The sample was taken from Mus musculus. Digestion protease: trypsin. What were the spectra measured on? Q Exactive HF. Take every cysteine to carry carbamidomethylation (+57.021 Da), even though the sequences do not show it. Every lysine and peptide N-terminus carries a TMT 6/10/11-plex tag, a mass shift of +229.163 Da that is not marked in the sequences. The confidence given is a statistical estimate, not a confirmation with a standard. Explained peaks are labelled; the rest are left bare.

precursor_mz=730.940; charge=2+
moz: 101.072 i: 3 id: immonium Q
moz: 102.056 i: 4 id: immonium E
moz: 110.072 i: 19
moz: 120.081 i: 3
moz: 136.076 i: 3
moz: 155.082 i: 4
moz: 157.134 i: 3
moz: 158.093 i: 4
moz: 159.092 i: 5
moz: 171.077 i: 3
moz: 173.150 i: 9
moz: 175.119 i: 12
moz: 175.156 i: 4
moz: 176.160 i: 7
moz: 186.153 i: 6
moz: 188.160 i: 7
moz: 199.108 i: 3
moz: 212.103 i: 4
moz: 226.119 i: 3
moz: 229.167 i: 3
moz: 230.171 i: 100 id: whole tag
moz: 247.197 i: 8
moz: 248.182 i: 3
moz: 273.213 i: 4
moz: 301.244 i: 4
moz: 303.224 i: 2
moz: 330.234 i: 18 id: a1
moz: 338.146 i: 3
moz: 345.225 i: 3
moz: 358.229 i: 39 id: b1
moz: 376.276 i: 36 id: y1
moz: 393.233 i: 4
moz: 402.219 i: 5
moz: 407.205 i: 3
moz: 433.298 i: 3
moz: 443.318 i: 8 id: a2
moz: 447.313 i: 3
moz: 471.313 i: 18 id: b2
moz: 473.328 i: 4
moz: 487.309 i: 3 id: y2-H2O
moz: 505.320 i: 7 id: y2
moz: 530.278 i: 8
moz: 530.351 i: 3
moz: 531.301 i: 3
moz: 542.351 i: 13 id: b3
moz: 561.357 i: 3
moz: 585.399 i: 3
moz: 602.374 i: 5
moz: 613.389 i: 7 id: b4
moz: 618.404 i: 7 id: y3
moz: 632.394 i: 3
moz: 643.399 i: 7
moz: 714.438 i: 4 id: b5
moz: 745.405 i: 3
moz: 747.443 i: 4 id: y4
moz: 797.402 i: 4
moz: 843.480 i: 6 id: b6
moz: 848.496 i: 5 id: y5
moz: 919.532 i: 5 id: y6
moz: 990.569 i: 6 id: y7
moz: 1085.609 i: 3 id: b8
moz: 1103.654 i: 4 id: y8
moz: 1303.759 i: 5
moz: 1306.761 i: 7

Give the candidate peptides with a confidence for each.
1) QIAATELEK (0.99)

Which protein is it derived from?
Troponin I, fast skeletal muscle (Tnni2, P13412), residues 24 to 32.

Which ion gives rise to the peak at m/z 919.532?
mz=919.532; ion=y6; description=the last 6 residues (ATELEK), charge 1+

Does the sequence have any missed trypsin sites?
Missed sites: 0.

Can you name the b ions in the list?
b1, b2, b3, b4, b5, b6 and b8.